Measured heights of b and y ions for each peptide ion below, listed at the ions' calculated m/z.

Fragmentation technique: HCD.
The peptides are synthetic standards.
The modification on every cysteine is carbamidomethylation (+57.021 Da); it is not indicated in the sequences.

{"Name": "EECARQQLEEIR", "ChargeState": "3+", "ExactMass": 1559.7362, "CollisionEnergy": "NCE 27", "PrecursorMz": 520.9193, "peaks": [[175.119, 10, "y1"], [259.092, 7, "b2"], [288.203, 24, "y2"], [330.190, 3, "y5++"], [417.246, 22, "y3"], [451.693, 1, "b7++"], [508.235, 1, "b8++"], [536.299, 40, "y8++"], [546.288, 74, "y4"], [571.817, 59, "y9++"], [651.833, 100, "y10++"], [659.372, 37, "y5"], [716.354, 11, "y11++"], [774.320, 2, "b6"], [787.431, 7, "y6"], [902.378, 2, "b7"], [915.489, 4, "y7"], [1015.463, 2, "b8"]]}

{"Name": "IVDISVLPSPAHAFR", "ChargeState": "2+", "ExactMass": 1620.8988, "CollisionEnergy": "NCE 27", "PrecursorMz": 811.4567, "peaks": [[175.119, 1, "y1"], [213.160, 4, "b2"], [328.187, 17, "b3"], [393.224, 2, "y3"], [441.271, 6, "b4"], [441.733, 3, "y8++"], [498.275, 3, "y9++"], [528.303, 10, "b5"], [591.325, 2, "y11++"], [627.371, 13, "b6"], [647.867, 2, "y12++"], [698.373, 5, "y6"], [705.380, 3, "y13++"], [740.455, 5, "b7"], [754.915, 1, "y14++"], [785.405, 3, "y7"], [882.458, 100, "y8"], [995.542, 30, "y9"], [1094.611, 8, "y10"], [1181.643, 22, "y11"], [1294.727, 1, "y12"], [1409.754, 5, "y13"]]}

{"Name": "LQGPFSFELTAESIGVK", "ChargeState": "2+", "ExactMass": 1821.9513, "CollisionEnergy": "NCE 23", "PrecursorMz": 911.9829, "peaks": [[147.113, 5, "y1"], [242.150, 28, "b2"], [299.171, 10, "b3"], [303.203, 14, "y3"], [416.287, 3, "y4"], [503.319, 9, "y5"], [543.293, 4, "b5"], [630.325, 5, "b6"], [632.361, 6, "y6"], [703.398, 11, "y7"], [762.901, 24, "y14++"], [777.393, 6, "b7"], [791.412, 100, "y15++"], [804.446, 19, "y8"], [855.441, 16, "y16++"], [906.436, 4, "b8"], [917.530, 16, "y9"], [1019.520, 6, "b9"], [1046.573, 26, "y10"], [1120.567, 3, "b10"], [1193.641, 23, "y11"], [1280.673, 15, "y12"], [1320.647, 3, "b12"], [1427.742, 3, "y13"], [1520.763, 2, "b14"], [1524.794, 12, "y14"], [1581.816, 35, "y15"]]}

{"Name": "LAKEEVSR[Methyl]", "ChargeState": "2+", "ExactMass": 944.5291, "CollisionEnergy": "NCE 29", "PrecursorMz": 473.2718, "peaks": [[185.128, 9, "b2"], [189.135, 11, "y1"], [276.167, 5, "y2"], [313.223, 4, "b3"], [375.235, 10, "y3"], [379.208, 5, "b7++"], [381.211, 100, "y6++"], [416.730, 55, "y7++"], [442.266, 10, "b4"], [504.278, 37, "y4"], [571.309, 2, "b5"], [633.320, 94, "y5"], [761.415, 38, "y6"], [832.452, 14, "y7"]]}

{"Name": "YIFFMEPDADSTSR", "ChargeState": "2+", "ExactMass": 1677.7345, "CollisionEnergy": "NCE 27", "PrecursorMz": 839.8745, "peaks": [[175.119, 4, "y1"], [277.155, 34, "b2"], [424.223, 24, "b3"], [424.691, 4, "y8++"], [450.231, 5, "y4"], [565.258, 3, "y5"], [571.292, 6, "b4"], [636.295, 11, "y6"], [702.332, 4, "b5"], [751.322, 3, "y7"], [831.375, 5, "b6"], [848.374, 100, "y8"], [977.417, 44, "y9"], [1108.458, 45, "y10"], [1255.526, 36, "y11"], [1402.594, 34, "y12"]]}

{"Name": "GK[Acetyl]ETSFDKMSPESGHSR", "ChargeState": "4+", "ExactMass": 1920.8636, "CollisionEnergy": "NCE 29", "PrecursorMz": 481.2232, "peaks": [[175.119, 6, "y1"], [200.109, 21, "y3++"], [228.134, 83, "b2"], [228.619, 12, "y4++"], [262.151, 19, "y2"], [272.135, 39, "y5++"], [286.135, 2, "y8+++"], [357.177, 16, "b3"], [372.514, 8, "y10+++"], [385.183, 98, "y7++"], [399.210, 16, "y3"], [410.856, 3, "y11+++"], [428.699, 30, "y8++"], [456.231, 38, "y4"], [458.225, 6, "b4"], [459.879, 8, "y12+++"], [460.543, 3, "b12+++"], [488.889, 28, "y13+++"], [489.554, 6, "b13+++"], [494.219, 14, "y9++"], [522.572, 34, "y14+++"], [543.263, 100, "y5"], [545.257, 4, "b5"], [554.247, 16, "b15+++"], [558.267, 23, "y10++"], [565.586, 26, "y15+++"], [577.263, 3, "b10++"], [615.780, 34, "y11++"], [672.306, 38, "y6"], [689.314, 31, "y12++"], [690.311, 13, "b12++"], [732.830, 65, "y13++"], [733.827, 19, "b13++"], [769.359, 55, "y7"], [783.354, 14, "y14++"], [807.352, 3, "b7"], [856.391, 30, "y8"], [987.431, 16, "y9"]]}